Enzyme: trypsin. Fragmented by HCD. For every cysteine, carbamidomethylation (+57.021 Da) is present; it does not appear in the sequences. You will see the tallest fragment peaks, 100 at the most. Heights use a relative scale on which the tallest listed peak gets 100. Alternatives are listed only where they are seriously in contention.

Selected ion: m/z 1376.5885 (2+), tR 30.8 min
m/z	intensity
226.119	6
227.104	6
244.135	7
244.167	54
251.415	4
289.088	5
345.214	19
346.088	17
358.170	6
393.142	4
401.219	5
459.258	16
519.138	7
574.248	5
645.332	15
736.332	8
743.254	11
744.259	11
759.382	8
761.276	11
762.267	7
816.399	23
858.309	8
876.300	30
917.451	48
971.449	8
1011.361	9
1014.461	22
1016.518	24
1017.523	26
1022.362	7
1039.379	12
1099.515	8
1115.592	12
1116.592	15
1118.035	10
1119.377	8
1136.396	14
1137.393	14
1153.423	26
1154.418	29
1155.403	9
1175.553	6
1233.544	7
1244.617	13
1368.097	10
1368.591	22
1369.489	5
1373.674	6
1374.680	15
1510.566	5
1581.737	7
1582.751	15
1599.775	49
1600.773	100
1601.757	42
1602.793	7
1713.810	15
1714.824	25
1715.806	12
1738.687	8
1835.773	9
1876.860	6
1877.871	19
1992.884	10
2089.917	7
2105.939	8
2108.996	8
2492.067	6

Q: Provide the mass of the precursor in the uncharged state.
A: 2751.162 Da, which is the difference m/z − 1.00728 multiplied by 2.

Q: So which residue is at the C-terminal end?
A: Lysine (K).

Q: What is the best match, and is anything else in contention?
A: [Acetyl]-MDDDKNDYNPEEEVVTGNWNTPK - very high, 99%

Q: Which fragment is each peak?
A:
| m/z | ion |
|---|---|
| 244.167 | y2 |
| 345.214 | y3 |
| 459.258 | y4 |
| 645.332 | y5 |
| 759.382 | y6 |
| 816.399 | y7 |
| 917.451 | y8 |
| 1016.518 | y9 |
| 1115.592 | y10 |
| 1244.617 | y11 |
| 1373.674 | y12 |
| 1599.775 | y14 |
| 1713.810 | y15 |
| 1876.860 | y16 |
| 2105.939 | y18 |
| 289.088 | b2 |
| 519.138 | b4 |
| 761.276 | b6 |
| 876.300 | b7 |
| 1039.379 | b8 |
| 1153.423 | b9 |
| 1581.737 | y14-H2O |
| 1582.751 | y14-NH3 |
| 743.254 | b6-H2O |
| 744.259 | b6-NH3 |
| 858.309 | b7-H2O |
| 1136.396 | b9-NH3 |
| 1368.097 | parent-NH3++ |
| 227.104 | internal-PE |
| 346.088 | internal-DDD |
| 358.170 | internal-DKN |
| 393.142 | internal-NDY |
| 1017.523 | y9 iso1 |
| 1116.592 | y10 iso1 |
| 1137.393 | b9-NH3 iso1 |
| 1154.418 | b9 iso1 |
| 1368.591 | parent-NH3++ iso1 |
| 1714.824 | y15 iso1 |

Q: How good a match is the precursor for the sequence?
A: Against the calculated m/z of 1376.5876, the error is +0.7 ppm.

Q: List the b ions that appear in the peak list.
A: b2, b4, b6, b7, b8 and b9.